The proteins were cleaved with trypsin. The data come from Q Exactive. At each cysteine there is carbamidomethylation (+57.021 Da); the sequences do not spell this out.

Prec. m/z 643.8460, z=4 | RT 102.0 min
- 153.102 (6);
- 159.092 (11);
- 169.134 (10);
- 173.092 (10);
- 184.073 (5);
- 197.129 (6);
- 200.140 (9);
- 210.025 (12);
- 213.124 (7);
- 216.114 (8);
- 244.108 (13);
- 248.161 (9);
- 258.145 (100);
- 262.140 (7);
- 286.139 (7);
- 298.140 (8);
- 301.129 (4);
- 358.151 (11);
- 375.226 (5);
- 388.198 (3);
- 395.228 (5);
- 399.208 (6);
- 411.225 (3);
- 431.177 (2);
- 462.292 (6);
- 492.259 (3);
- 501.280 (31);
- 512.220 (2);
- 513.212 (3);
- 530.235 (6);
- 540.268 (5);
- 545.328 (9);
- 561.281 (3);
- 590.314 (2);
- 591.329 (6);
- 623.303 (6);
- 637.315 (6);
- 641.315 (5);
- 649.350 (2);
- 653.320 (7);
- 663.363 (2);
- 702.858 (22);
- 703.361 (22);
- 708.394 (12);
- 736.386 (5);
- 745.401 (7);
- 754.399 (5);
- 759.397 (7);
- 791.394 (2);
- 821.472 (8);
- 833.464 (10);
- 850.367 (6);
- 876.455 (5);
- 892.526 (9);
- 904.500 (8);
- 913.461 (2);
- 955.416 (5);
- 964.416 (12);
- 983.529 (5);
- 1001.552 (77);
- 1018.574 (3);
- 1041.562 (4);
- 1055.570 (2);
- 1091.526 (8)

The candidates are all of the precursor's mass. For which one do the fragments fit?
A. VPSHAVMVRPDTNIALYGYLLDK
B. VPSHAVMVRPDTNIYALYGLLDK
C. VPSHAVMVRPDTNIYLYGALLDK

VPSHAVMVRPDTNIYALYGLLDK, choice B.

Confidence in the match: near certain, 99%
Peak assignments: y_2 = 262.140; y_3 = 375.226; y_5 = 545.328; y_6 = 708.394; y_7 = 821.472; y_8 = 892.526; y_9 = 1055.570; b_2 = 197.129; b_5 = 492.259; b_6 = 591.329; b_8++ = 411.225; b_13++ = 702.858; b_14++ = 759.397; b_16++ = 876.455; b_12-NH3++ = 637.315; a_2 = 169.134; b_13++ M+1 = 703.361